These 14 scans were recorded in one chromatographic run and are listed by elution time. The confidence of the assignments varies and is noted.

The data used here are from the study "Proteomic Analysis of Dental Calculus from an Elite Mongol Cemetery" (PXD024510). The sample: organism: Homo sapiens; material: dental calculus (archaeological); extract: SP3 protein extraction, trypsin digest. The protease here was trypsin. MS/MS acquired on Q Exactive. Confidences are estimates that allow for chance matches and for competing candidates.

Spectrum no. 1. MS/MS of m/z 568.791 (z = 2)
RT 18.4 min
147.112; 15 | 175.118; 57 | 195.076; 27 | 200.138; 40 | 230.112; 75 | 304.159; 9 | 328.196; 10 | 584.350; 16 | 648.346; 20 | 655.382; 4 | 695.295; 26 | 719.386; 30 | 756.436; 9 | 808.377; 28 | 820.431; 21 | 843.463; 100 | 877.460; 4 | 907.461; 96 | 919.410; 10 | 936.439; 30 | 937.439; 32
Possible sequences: {"AKQIFDEER picked at isotope +1": "almost certain"}
Modified residues: none | Chemical formula: C49H78N14O17 | Bond coverage: 5 of 8
Labelled peaks: [(175.118, "y1 +R"), (304.159, "y2 +E"), (695.295, "y5 +FDE"), (808.377, "y6 +I"), (936.439, "y7 +Q"), (200.138, "b2 +AK"), (328.196, "b3 +Q"), (919.410, "y7-NH3"), (937.439, "y7+i")]

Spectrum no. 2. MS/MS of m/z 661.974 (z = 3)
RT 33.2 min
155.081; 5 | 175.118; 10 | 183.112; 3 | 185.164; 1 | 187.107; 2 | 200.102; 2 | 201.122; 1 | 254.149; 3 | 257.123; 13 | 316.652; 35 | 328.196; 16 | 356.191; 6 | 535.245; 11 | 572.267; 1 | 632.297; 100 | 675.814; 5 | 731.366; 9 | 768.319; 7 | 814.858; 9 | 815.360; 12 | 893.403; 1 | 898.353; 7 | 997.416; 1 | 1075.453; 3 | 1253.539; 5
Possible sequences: {"GAAGVYDFKDNDVPGSSER": "almost certain"}
Modified residues: none | Chemical formula: C84H126N24O32 | Bond coverage: 9 of 18
Labelled peaks: [(175.118, "y1 +R"), (535.245, "y5"), (632.297, "y6 +P"), (316.652, "y6^2"), (731.366, "y7 +V"), (1075.453, "y10 +DND"), (675.814, "y12^2 +FK"), (814.858, "y14^2 +YD"), (200.102, "b3 +GAA"), (257.123, "b4 +G"), (356.191, "b5 +V"), (1253.539, "b12"), (328.196, "a5"), (155.081, "internal PG"), (254.149, "internal VPG"), (815.360, "y14^2+i")]

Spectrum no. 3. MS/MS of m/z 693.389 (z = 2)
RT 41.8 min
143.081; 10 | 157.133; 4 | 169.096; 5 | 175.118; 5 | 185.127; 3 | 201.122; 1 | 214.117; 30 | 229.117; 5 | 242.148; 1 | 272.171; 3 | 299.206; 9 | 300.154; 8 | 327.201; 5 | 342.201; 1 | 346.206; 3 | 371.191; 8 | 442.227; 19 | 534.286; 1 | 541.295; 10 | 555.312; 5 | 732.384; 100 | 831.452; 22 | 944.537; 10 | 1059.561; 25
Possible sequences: {"AAAIN[Deamidated]LVPTSTGAAK": "almost certain"}
Modified residues: deamidation on N5 | Chemical formula: C60H104N16O21 | Bond coverage: 8 of 14
Labelled peaks: [(346.206, "y4"), (534.286, "y6 +ST"), (732.384, "y8 +PT"), (831.452, "y9 +V"), (944.537, "y10 +L"), (1059.561, "y11 +N[Deamidated]"), (143.081, "b2 +AA"), (214.117, "b3 +A"), (327.201, "b4 +I"), (442.227, "b5 +N[Deamidated]"), (555.312, "b6 +L"), (201.122, "y2-NH3"), (299.206, "a4"), (157.133, "internal AI-CO"), (185.127, "internal AI"), (229.117, "internal IN[Deamidated]"), (300.154, "internal AIN[Deamidated]"), (342.201, "internal IN[Deamidated]L"), (371.191, "internal AAIN[Deamidated]")]

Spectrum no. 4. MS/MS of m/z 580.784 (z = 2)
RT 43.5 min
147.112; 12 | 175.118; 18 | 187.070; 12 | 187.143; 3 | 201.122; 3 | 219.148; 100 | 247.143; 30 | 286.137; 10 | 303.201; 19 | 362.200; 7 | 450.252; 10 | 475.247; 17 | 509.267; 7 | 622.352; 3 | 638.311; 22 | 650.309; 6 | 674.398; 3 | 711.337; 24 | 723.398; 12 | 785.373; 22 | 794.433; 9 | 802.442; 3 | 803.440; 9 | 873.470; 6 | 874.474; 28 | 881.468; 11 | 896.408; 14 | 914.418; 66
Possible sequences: {"FVEFYGN[Deamidated]GVK": "almost certain"}
Modified residues: deamidation on N7 | Chemical formula: C56H77N11O16 | Bond coverage: 6 of 9
Labelled peaks: [(147.112, "y1 +K"), (303.201, "y3 +GV"), (475.247, "y5 +GN[Deamidated]"), (638.311, "y6 +Y"), (785.373, "y7 +F"), (914.418, "y8 +E"), (247.143, "b2 +FV"), (896.408, "y8-H2O"), (219.148, "a2")]

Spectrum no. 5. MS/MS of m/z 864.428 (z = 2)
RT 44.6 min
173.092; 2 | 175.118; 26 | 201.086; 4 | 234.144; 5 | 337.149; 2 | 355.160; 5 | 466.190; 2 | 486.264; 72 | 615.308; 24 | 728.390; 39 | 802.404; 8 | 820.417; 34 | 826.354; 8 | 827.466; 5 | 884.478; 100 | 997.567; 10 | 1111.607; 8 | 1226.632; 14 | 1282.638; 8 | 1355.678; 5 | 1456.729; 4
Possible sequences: {"EAATEN[Deamidated]NIGVLEPVDR": "highly likely"}
Modified residues: deamidation on N6 | Chemical formula: C72H118N20O29 | Bond coverage: 12 of 15
Labelled peaks: [(175.118, "y1 +R"), (486.264, "y4 +PVD"), (615.308, "y5 +E"), (728.390, "y6 +L"), (827.466, "y7 +V"), (884.478, "y8 +G"), (997.567, "y9 +I"), (1111.607, "y10 +N"), (1226.632, "y11 +N[Deamidated]"), (1355.678, "y12 +E"), (1456.729, "y13 +T"), (201.086, "b2 +EA"), (355.160, "b4-H2O"), (826.354, "b8-H2O"), (173.092, "a2")]

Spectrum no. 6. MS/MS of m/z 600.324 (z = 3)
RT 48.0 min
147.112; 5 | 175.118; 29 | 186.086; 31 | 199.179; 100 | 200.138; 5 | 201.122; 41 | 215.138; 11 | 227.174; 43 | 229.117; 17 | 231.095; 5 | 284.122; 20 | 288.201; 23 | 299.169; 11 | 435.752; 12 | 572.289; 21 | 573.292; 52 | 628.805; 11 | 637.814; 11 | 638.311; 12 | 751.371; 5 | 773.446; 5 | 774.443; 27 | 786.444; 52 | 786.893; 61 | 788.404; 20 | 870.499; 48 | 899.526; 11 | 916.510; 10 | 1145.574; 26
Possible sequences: {"LLANIEGGN[Deamidated]KELEELR": "highly likely"}
Modified residues: deamidation on N9 | Chemical formula: C77H131N21O28 | Bond coverage: 8 of 15
Labelled peaks: [(175.118, "y1 +R"), (288.201, "y2 +L"), (788.404, "y6"), (916.510, "y7 +K"), (1145.574, "y10 +GGN[Deamidated]"), (573.292, "y10^2"), (637.814, "y11^2 +E"), (751.371, "y13^2 +NI"), (786.893, "y14^2 +A"), (227.174, "b2 +LL"), (628.805, "y11-H2O^2"), (199.179, "a2"), (186.086, "internal AN"), (299.169, "internal LAN"), (638.311, "y11^2+i")]

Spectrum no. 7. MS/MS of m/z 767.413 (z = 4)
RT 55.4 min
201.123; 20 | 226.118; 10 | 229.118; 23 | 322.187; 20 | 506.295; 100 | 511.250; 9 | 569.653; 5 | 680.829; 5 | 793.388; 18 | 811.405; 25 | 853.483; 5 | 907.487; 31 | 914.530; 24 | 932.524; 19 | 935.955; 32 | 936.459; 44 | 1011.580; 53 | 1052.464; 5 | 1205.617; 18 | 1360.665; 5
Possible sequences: {"FAQHLLDRDYTPQIGDIAPPKVDVASAK picked at isotope +1": "about even"}
Labelled peaks: [(914.530, "y9"), (1011.580, "y10 +P"), (506.295, "y10^2"), (853.483, "y17^2"), (1360.665, "b11"), (680.829, "b11^2"), (793.388, "b13^2 +PQ"), (935.955, "b16^2 +IGD"), (201.123, "y2-NH3"), (226.118, "internal PQ"), (229.118, "internal LD"), (511.250, "internal PQIGD"), (936.459, "b16^2+i")]

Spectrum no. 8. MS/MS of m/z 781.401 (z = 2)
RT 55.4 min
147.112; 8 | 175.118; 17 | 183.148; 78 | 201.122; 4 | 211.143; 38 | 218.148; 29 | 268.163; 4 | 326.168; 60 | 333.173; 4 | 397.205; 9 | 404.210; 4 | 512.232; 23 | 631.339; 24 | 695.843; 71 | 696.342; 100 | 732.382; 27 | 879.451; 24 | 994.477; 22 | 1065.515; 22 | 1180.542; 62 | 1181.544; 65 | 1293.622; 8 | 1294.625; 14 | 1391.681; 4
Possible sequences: {"VAPLDADFTGGLADAK picked at isotope +1": "almost certain"}
Modified residues: none | Chemical formula: C69H109N17O24 | Bond coverage: 12 of 15
Labelled peaks: [(147.112, "y1 +K"), (218.148, "y2 +A"), (333.173, "y3 +D"), (404.210, "y4 +A"), (631.339, "y7 +GGL"), (732.382, "y8 +T"), (879.451, "y9 +F"), (994.477, "y10 +D"), (1065.515, "y11 +A"), (1180.542, "y12 +D"), (1293.622, "y13 +L"), (695.843, "y14^2 +P"), (268.163, "b3 +VAP"), (201.122, "y2-NH3"), (183.148, "internal PL-CO"), (211.143, "internal PL"), (326.168, "internal PLD"), (397.205, "internal APLD"), (512.232, "internal PLDAD"), (696.342, "y14^2+i"), (1181.544, "y12+i"), (1294.625, "y13+i")]

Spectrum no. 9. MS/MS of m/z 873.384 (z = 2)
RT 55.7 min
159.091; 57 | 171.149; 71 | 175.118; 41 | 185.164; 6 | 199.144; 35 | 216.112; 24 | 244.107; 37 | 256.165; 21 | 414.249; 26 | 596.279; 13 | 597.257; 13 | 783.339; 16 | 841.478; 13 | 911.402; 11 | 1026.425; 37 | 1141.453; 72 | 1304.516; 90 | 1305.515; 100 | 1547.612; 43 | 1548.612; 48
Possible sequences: {"VVGWYDNEWGYSN[Deamidated]R": "highly likely"}
Modified residues: deamidation on N13 | Chemical formula: C80H104N20O25 | Bond coverage: 8 of 13
Labelled peaks: [(175.118, "y1 +R"), (597.257, "y5"), (783.339, "y6 +W"), (1026.425, "y8 +NE"), (1141.453, "y9 +D"), (1304.516, "y10 +Y"), (1547.612, "y12 +GW"), (199.144, "b2 +VV"), (256.165, "b3 +G"), (171.149, "a2"), (216.112, "internal GW-CO"), (244.107, "internal GW"), (159.091, "imm. W"), (1305.515, "y10+i"), (1548.612, "y12+i")]

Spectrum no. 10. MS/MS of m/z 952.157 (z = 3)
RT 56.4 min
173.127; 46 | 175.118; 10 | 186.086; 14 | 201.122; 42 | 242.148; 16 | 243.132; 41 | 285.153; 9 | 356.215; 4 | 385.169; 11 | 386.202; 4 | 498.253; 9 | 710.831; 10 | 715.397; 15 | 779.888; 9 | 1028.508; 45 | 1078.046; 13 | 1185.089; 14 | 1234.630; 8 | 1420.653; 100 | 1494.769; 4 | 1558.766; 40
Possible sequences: {"TVGQVDVVPTDAIPADKM[Oxidation]GLDIGPATEK picked at isotope +1": "more likely than not", "TVGQVDVVPTDAIP[Oxidation]ADKMGLDIGPATEK picked at isotope +1": "less likely"}
Localization is not certain.
Labelled peaks (top candidate): [(715.397, "y7"), (1558.766, "y15"), (779.888, "y15^2"), (1028.508, "y20^2"), (1078.046, "y21^2 +V"), (1185.089, "y23^2 +DV"), (1234.630, "y24^2 +V"), (201.122, "b2 +TV"), (386.202, "b4 +GQ"), (1494.769, "y15-CH4SO"), (173.127, "a2"), (186.086, "internal GQ"), (285.153, "internal VGQ"), (385.169, "internal PTDA"), (498.253, "internal PTDAI")]

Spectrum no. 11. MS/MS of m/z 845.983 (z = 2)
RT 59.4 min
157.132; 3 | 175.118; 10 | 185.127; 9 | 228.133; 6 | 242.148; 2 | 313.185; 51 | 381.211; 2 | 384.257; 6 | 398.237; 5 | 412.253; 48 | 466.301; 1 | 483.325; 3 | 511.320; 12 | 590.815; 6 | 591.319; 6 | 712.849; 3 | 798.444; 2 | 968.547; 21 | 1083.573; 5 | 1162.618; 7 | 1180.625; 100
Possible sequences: {"ALQVVPN[Deamidated]GLPEVVAQR": "highly likely"}
Modified residues: deamidation on N7 | Chemical formula: C75H127N21O23 | Bond coverage: 8 of 15
Labelled peaks: [(175.118, "y1 +R"), (798.444, "y7"), (968.547, "y9 +GL"), (1083.573, "y10 +N[Deamidated]"), (1180.625, "y11 +P"), (590.815, "y11^2"), (185.127, "b2 +AL"), (313.185, "b3 +Q"), (412.253, "b4 +V"), (511.320, "b5 +V"), (1162.618, "y11-H2O"), (157.132, "a2"), (384.257, "a4"), (483.325, "a5"), (228.133, "internal QV"), (242.148, "internal LQ"), (398.237, "internal VVAQ"), (591.319, "y11^2+i")]

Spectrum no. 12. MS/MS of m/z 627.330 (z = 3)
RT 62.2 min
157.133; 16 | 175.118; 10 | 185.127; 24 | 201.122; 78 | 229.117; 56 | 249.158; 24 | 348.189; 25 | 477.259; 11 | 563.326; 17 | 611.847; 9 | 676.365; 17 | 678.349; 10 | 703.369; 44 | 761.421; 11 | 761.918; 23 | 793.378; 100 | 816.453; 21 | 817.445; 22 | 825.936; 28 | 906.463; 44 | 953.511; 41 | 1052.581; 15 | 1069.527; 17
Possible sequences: {"VEEGIEGLVHISELAQR picked at isotope +1": "highly likely"}
Modified residues: none | Chemical formula: C81H135N23O28 | Bond coverage: 9 of 16
Labelled peaks: [(175.118, "y1 +R"), (703.369, "y6"), (816.453, "y7 +I"), (953.511, "y8 +H"), (477.259, "y8^2"), (1052.581, "y9 +V"), (611.847, "y11^2 +GL"), (676.365, "y12^2 +E"), (761.421, "y14^2 +GI"), (825.936, "y15^2 +E"), (229.117, "b2 +VE"), (201.122, "a2"), (157.133, "internal LA-CO"), (185.127, "internal LA"), (761.918, "y14^2+i")]

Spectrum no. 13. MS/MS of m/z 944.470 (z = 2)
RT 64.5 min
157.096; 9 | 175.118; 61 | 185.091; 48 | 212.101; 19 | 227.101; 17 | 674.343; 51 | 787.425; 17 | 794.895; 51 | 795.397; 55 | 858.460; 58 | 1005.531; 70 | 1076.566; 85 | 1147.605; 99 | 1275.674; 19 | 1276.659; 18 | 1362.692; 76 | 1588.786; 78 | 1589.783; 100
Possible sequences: {"SPNPESQAAFALAEELGR picked at isotope +1": "almost certain"}
Modified residues: none | Chemical formula: C81H127N23O29 | Bond coverage: 10 of 17
Labelled peaks: [(175.118, "y1 +R"), (674.343, "y6"), (787.425, "y7 +L"), (858.460, "y8 +A"), (1005.531, "y9 +F"), (1076.566, "y10 +A"), (1147.605, "y11 +A"), (1362.692, "y13 +SQ"), (1588.786, "y15 +PE"), (794.895, "y15^2"), (185.091, "b2 +SP"), (157.096, "a2"), (212.101, "internal PN"), (227.101, "internal PE"), (795.397, "y15^2+i"), (1589.783, "y15+i")]

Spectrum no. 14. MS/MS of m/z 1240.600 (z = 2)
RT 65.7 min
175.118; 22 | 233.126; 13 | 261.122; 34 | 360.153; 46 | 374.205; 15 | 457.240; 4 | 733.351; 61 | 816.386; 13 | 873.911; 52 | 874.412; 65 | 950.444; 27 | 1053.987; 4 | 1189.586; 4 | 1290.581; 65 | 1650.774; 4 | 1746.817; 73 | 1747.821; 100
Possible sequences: {"YPIPFDPPYVPQDNPC[Carbamidomethyl]GAYIR picked at isotope +1": "highly likely"}
Modified residues: carbamidomethylation on C16 | Chemical formula: C116H163N27O32S | Bond coverage: 6 of 20
Labelled peaks: [(175.118, "y1 +R"), (950.444, "y8"), (1290.581, "y11 +PQD"), (1746.817, "y15"), (873.911, "y15^2"), (261.122, "b2 +YP"), (374.205, "b3 +I"), (733.351, "b6 +PFD"), (1189.586, "b10"), (816.386, "y14-H2O^2"), (233.126, "a2"), (360.153, "internal PFD"), (457.240, "internal PPYV"), (874.412, "y15^2+i"), (1747.821, "y15+i")]